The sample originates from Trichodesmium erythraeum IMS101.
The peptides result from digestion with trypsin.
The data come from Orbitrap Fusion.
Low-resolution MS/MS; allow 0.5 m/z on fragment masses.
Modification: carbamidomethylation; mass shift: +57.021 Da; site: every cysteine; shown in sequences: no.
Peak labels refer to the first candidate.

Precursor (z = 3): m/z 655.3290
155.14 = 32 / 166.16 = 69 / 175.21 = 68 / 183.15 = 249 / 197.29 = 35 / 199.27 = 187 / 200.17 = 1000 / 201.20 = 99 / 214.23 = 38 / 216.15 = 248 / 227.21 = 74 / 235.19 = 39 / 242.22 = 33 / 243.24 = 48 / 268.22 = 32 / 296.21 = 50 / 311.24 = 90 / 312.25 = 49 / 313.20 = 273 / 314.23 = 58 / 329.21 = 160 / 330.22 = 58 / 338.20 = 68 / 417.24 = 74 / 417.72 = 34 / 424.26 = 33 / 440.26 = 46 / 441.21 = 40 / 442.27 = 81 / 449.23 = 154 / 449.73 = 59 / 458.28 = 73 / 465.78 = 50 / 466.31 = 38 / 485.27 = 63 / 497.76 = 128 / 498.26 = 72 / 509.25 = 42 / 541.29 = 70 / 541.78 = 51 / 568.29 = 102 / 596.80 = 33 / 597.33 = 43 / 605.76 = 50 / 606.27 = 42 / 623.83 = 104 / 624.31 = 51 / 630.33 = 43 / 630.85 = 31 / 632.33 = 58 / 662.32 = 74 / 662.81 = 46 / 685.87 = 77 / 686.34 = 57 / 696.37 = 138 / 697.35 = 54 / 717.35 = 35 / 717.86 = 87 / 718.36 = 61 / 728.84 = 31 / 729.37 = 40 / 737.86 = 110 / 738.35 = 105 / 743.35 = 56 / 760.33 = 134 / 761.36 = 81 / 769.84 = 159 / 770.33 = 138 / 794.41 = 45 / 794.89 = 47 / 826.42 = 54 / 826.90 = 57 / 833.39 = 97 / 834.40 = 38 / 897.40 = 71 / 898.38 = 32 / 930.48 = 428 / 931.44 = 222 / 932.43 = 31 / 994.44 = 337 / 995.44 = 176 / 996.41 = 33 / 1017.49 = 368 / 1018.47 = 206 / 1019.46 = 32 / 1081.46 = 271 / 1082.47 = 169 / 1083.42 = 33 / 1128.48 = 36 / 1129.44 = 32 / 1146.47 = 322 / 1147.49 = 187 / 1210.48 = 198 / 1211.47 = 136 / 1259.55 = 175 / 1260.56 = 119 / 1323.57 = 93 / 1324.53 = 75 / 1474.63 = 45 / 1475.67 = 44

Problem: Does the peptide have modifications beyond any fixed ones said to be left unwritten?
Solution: Yes, the following: oxidation on M13.

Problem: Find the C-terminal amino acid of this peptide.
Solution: Arginine [R].

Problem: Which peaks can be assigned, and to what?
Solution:
mz,ion
175.21,y1+
338.20,y2+
485.27,y3+
632.33,y4+
760.33,y5+
897.40,y6+
449.23,y6++
994.44,y7+
497.76,y7++
1081.46,y8+
541.29,y8++
1210.48,y9+
605.76,y9++
1323.57,y10+
662.32,y10++
769.84,y12++
826.42,y13++
200.17,b2+
313.20,b3+
442.27,b8++
743.35,y5-NH3+
183.15,b2-NH3+
296.21,b3-NH3+
624.31,b6-NH3+
761.36,y5+ isotope
898.38,y6+ isotope
995.44,y7+ isotope
1082.47,y8+ isotope
1211.47,y9+ isotope
1324.53,y10+ isotope

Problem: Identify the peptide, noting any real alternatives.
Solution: AQIISQLESPHQM[Oxidation]FYR [0.99]

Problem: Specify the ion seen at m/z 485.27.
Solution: The peak at m/z 485.27 is y3+: the last 3 residues (FYR), charge 1+.

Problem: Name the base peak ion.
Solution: m/z 200.17 corresponds to b2+, i.e. the first 2 residues (AQ), charge 1+.

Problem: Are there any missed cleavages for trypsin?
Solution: No site was missed.

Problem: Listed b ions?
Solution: b2, b3 and b8.